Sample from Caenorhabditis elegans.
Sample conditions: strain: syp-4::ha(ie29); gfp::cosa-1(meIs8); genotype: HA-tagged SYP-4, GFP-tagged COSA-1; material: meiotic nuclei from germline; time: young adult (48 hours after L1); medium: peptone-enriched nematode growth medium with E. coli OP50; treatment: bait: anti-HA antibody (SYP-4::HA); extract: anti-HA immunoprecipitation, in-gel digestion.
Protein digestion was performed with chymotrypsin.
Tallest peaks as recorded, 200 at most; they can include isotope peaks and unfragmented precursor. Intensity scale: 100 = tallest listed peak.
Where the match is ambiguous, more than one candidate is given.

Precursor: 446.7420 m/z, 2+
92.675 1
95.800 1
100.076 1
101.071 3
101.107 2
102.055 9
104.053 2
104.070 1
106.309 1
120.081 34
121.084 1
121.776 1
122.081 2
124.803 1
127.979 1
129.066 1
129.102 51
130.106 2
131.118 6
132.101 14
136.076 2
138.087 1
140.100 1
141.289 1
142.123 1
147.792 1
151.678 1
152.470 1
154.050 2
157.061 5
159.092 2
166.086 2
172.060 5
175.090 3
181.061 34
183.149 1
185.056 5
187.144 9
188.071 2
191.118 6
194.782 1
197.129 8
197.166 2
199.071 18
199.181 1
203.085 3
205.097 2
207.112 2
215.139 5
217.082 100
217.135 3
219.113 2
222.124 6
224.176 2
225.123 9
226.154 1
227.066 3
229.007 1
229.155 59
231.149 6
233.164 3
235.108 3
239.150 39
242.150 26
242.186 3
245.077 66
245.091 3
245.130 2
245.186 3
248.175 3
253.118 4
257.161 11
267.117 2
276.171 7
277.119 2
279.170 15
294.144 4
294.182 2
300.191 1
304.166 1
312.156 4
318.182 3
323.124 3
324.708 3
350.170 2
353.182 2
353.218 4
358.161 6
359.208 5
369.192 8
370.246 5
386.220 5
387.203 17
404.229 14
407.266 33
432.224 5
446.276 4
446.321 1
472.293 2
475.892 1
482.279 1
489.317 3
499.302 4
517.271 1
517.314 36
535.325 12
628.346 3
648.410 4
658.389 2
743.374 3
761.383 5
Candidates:
#1 DEIQKFI, probability 50%
#2 DEIQKFL, probability 50%
Leucine and isoleucine cannot be told apart here.
Measured neutral mass: 891.469 Da
Fragment matches for the leading candidate: 101.071 immonium Q, 101.107 immonium K, 102.055 immonium E, 120.081 immonium F, 121.084 immonium F isotope, 132.101 y1, 217.082 a2, 227.066 b2-H2O, 245.077 b2, 279.170 y2, 324.708 y5 2+, 358.161 b3, 370.246 internal IQK, 404.229 internal QKF, 407.266 y3, 517.314 y4-H2O, 535.325 y4, 648.410 y5, 743.374 b6-H2O, 761.383 b6